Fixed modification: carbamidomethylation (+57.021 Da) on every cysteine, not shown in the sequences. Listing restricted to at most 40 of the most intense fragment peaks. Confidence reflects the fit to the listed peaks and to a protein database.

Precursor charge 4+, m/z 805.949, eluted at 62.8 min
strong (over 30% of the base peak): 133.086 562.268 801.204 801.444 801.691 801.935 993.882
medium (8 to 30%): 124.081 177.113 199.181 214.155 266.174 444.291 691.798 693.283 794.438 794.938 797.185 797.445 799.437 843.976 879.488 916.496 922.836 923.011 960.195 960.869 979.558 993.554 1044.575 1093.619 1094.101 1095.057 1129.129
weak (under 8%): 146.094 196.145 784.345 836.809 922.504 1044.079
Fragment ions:
444.291	y4+
794.438	y14++
843.976	y15++ +V
879.488	y16++ +A
923.011	y17++ +S
979.558	y18++ +I
1044.079	y19++ +E
1093.619	y20++ +V
1129.129	y21++ +A
993.554	y27+++
214.155	a2+
801.204	precursor-H2O++++
801.444	precursor-NH3++++
794.938	y14++ 13C
801.691	precursor-NH3++++ 13C
993.882	y27+++ 13C
1044.575	y19++ 13C
Likeliest peptide: QLTLEQLHAVEISAVHSRDHGLEVLGLVR picked at isotope +1 (confidence 90%)
Modified residues: none; Elemental formula: C141H235N43O43; Theoretical neutral mass: 3218.7524 Da; Matched intensity: 51%; Bond coverage: 10 of 28; Protein: Tudor-interacting repair regulator protein (NUDT16L1, Q9BRJ7); Location: 116-144; Protein's organism: Homo sapiens; Precursor neutral mass: 3219.767 Da (M+1 peak); Residues the ladder does not order: Q1-L2, T3-H8, H16-L25, G26-R29

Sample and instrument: The sample analysed here came from Homo sapiens. Protein cleavage by trypsin. Tandem mass spectra were obtained by HCD.